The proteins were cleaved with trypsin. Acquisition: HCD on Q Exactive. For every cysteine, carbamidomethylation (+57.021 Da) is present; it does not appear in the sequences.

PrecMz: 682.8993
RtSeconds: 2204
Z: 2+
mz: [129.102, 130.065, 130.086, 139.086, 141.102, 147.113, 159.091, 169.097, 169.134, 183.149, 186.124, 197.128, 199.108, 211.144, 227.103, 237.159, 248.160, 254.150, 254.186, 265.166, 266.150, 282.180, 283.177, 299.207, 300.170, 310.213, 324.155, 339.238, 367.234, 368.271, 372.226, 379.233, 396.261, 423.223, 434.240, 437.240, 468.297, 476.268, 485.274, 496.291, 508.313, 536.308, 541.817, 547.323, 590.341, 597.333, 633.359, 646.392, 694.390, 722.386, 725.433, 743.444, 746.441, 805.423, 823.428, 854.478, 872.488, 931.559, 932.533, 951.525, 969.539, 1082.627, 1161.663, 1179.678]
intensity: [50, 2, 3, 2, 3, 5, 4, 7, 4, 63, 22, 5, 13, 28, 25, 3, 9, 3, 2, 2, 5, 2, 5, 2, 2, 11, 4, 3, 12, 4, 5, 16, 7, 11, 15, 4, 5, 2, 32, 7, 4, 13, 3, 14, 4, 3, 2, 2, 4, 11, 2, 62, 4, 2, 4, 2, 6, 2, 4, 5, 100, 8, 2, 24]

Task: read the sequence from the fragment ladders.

The 2+ precursor at m/z 682.8993 corresponds to a neutral mass of 1363.784 Da.

Take water plus a proton (19.018) as the start and read the y series from the C-terminus:
y1 147.113: +128.095 = K
y2 248.160: +101.047 = T
y3 434.240: +186.080 = W
y4 547.323: +113.083 = L/I
y5 646.392: +99.069 = V
y6 743.444: +97.052 = P
y7 872.488: +129.044 = E
y8 969.539: +97.051 = P
y9 1082.627: +113.088 = L/I
y10 1179.678: +97.051 = P
Subtracting the last y ion from MH+: 185.11 = possibly G + K (order not shown)

b ions: N-terminus first, starting mass one proton (1.007):
b2 186.124: +185.117 = possibly G + K (order not shown)
b3 283.177: +97.053 = P
b4 396.261: +113.084 = L/I
b(n) 931.559: +535.298 = residues not identified by this step
From: last b ion; to: whole peptide (MH+ - H2O); difference: 415.22 = residues not identified by this step

That gives [gap 185.117]PLPEPVLWTK; these steps do not settle the rest. L is written for L/I.

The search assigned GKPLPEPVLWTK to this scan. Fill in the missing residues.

185.117 = GK (calculated 185.116)
Whole peptide: calculated 1363.786 Da, measured 1363.784.

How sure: confident, 99%
Peak labels: y1-H2O at 129.102, y1-NH3 at 130.086, y1 at 147.113, imm W at 159.091, b2-NH3 at 169.097, internal PV-CO at 169.134, internal PL-CO at 183.149, b2 at 186.124, internal PV at 197.128, internal PE-CO at 199.108, internal PL at 211.144, internal PE at 227.103, y2 at 248.160, b3-H2O at 265.166, b3-NH3 at 266.150, b3 at 283.177, internal LW at 300.170, internal PVL at 310.213, internal PEP at 324.155, internal KPL at 339.238, y6++ at 372.226, b4-NH3 at 379.233, b4 at 396.261, internal PEPV at 423.223, y3 at 434.240, internal PLPE at 437.240, y8-H2O++ at 476.268, y8++ at 485.274, internal PVLW at 496.291, internal PEPVL at 536.308, y9++ at 541.817, y4 at 547.323, y10++ at 590.341, internal PLPEPV at 633.359, y5 at 646.392, internal PEPVLW at 722.386, y6-H2O at 725.433, y6 at 743.444, y7-H2O at 854.478, y7 at 872.488, b9 at 931.559, y8-H2O at 951.525, y8 at 969.539, y9 at 1082.627, y10-H2O at 1161.663, y10 at 1179.678